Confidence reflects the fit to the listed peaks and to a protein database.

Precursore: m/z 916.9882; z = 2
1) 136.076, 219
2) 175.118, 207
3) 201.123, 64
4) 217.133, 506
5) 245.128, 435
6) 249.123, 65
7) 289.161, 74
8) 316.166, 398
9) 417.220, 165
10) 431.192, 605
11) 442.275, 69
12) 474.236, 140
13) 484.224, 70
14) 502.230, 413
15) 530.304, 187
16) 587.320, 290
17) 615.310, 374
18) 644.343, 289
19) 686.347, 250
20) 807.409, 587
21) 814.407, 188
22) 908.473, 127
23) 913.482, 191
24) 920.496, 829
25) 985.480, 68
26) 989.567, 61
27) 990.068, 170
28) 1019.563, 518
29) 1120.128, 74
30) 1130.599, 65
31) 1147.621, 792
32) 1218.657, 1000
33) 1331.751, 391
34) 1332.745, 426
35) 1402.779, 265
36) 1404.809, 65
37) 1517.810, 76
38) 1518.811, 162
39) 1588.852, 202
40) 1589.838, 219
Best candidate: PFADALAQVLYNLQNR
Confidence: confident, 99%
Other candidates: none in contention
Elemental formula: C83H129N23O24
Mass error: +2.1 ppm
Bond coverage: 14 of 15
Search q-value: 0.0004
Protein's organism: Synechocystis sp.
Order not fixed by the main ion series: P1-F2
Matched peaks:
ion	m/z
imm Y	136.076
y1	175.118
a2	217.133
b2	245.128
y2	289.161
b3	316.166
y3	417.220
b4	431.192
a5	474.236
b5-H2O	484.224
b5	502.230
y4	530.304
a6	587.320
b6	615.310
y5	644.343
b7	686.347
y6	807.409
b8	814.407
p-NH3^2+	908.473
b9	913.482
y7	920.496
y8	1019.563
y9-NH3	1130.599
y9	1147.621
y10	1218.657
y11	1331.751
y11 isotope	1332.745
y12	1402.779
y13	1517.810
y14	1588.852

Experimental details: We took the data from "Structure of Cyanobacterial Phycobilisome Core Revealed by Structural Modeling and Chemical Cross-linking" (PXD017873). This sample is of Synechocystis sp. PCC 6803 substr. GT-S origin. The sample: treatment: BS3 chemical cross-linking. Protease: trypsin. The peptides were measured on Q Exactive HF.